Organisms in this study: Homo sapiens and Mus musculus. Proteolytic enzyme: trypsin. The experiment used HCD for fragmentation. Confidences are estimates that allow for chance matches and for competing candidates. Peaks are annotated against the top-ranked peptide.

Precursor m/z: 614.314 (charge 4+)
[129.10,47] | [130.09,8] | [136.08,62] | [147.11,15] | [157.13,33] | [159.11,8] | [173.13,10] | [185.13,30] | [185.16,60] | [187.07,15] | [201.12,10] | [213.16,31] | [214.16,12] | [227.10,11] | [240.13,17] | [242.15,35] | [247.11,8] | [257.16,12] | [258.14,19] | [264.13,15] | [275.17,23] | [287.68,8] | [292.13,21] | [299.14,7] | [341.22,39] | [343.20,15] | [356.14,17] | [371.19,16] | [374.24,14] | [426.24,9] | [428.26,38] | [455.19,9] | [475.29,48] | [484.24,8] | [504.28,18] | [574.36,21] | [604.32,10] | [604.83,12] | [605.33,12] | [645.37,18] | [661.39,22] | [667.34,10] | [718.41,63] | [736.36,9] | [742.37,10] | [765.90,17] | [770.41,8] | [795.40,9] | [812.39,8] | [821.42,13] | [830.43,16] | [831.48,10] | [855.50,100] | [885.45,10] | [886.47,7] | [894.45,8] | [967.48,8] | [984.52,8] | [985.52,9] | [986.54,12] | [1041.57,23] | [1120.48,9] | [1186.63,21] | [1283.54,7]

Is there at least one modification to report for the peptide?
Negative.

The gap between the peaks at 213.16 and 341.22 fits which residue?
A gap of 128.06 fits glutamine (Q), residue mass 128.06.

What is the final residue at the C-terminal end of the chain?
Residue: lysine (K).

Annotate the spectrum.
147.11 y1 +K; 275.17 y2 +Q; 374.24 y3 +V; 475.29 y4 +T; 574.36 y5 +V; 287.68 y5++; 661.39 y6 +S; 718.41 y7 +G; 1186.63 y11; 765.90 y14++ +SEK; 830.43 y15++ +E; 894.45 y16++ +Q; 213.16 b2 +VL; 341.22 b3 +Q; 504.28 b4 +Y; 667.34 b5 +Y; 795.40 b6 +Q; 812.39 b13++; 129.10 y1-H2O; 130.09 y1-NH3; 257.16 y2-H2O; 258.14 y2-NH3; 821.42 y15-H2O++; 885.45 y16-H2O++; 967.48 y17-NH3++; 185.16 a2; 173.13 int. VT-CO; 201.12 int. VT; 214.16 int. LQ-CO; 227.10 int. PE; 242.15 int. LQ; 264.13 int. QY-CO; 292.13 int. QY; 356.14 int. PEE; 455.19 int. QYY; 484.24 int. EKPE; 136.08 imm Y

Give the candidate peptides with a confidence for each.
VLQYYQESEKPEELGSVTVQK
Match confidence: confident

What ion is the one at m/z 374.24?
The ion at m/z 374.24 is y3, corresponding to the last 3 residues (VQK), charge 1+.

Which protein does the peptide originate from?
Mitochondrial carrier homolog 2 (Mtch2, Q791V5, Mus musculus), residues 91 to 111.